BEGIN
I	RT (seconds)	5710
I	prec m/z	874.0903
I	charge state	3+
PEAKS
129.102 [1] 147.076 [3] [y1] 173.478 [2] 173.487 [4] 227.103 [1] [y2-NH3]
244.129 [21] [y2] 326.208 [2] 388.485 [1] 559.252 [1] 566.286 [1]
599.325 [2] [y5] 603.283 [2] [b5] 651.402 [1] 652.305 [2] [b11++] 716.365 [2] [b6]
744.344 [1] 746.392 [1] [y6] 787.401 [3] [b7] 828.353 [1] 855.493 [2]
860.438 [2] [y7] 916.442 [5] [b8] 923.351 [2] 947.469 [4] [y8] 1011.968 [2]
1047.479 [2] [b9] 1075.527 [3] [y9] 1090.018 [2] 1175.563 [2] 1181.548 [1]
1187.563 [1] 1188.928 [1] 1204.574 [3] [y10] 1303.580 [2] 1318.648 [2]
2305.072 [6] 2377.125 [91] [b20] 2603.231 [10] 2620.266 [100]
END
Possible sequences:
- KMDDLLAEMQQIEQSNFRQAPQ (99%)
Molecular formula: C110H178N32O38S2
Monoisotopic mass: 2619.2421 Da
Precursor error: +2.7 ppm
Intensity explained: 50%
From protein: Peroxisomal targeting signal 1 receptor (PEX5, P50542)
Residues: 83-104
Organism: Homo sapiens
Measured neutral mass: 2619.249 Da

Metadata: Species of origin: Homo sapiens. The sample: run type: fraction series; strain: SK-N-MC expressing HLA-A*02:01; material: cells; health: Ewing sarcoma; treatment: untreated; extract: HLA class I peptides (bb7.2 immunoprecipitation); fraction: 2. Digestion protocol: none (no protease). The data come from Orbitrap Fusion.